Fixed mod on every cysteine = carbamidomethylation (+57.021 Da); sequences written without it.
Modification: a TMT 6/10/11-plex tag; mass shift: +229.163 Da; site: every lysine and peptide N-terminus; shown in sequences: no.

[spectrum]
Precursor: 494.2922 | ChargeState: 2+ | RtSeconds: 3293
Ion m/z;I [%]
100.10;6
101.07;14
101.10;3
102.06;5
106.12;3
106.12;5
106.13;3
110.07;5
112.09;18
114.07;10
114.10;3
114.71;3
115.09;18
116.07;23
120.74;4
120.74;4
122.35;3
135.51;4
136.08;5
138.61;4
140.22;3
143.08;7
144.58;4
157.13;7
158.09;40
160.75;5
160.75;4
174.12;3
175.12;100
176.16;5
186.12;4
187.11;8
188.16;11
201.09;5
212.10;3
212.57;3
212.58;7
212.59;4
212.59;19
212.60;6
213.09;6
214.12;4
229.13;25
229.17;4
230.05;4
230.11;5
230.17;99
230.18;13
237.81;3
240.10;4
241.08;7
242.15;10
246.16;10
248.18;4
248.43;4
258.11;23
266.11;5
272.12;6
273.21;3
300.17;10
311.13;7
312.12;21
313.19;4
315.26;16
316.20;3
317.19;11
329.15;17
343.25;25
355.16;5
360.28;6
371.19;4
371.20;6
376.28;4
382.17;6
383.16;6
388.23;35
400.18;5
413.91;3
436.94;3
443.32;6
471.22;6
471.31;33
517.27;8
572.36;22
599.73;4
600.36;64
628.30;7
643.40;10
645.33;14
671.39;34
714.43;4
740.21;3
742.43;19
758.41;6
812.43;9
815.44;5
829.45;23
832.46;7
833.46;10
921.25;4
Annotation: 175.12 (y1 +R); 246.16 (y2 +A); 317.19 (y3 +A); 388.23 (y4 +A); 517.27 (y5 +E); 645.33 (y6 +Q); 343.25 (b1 +L); 471.31 (b2 +Q); 600.36 (b3 +E); 671.39 (b4 +A); 742.43 (b5 +A); 158.09 (y1-NH3); 229.13 (y2-NH3); 300.17 (y3-NH3); 371.20 (y4-NH3); 628.30 (y6-NH3); 315.26 (a1); 443.32 (a2); 572.36 (a3); 643.40 (a4); 714.43 (a5); 115.09 (int. AA-CO); 143.08 (int. AA); 201.09 (int. EA); 214.12 (int. AAA); 230.11 (int. QE-CO); 240.10 (int. QE-H2O); 258.11 (int. QE); 272.12 (int. EAA); 311.13 (int. QEA-H2O); 329.15 (int. QEA); 400.18 (int. QEAA); 101.07 (immonium Q); 102.06 (immonium E); 112.09 (immonium R-NH3); 230.17 (whole tag)
Best hit: LQEAAAR
Est. probability: 99%
Calculated mass: 986.5712 Da
Precursor error: -1.4 ppm
Intensity explained: 66%
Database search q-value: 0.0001
From protein: Lamin Dm0 (Lam, P08928)
Taxon: Drosophila melanogaster
Stretches of unproven order: none

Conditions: Sampled organism(s): Drosophila melanogaster. The sample: material: whole embryos; time: 3-5 h after egg laying (post-MZT); extract: iPOND streptavidin pull-down of EdU-labelled nascent chromatin; multiplexed conditions: EdU pulse and thymidine chase replicates. Digestion was done with trypsin. Which fragmentation method? HCD.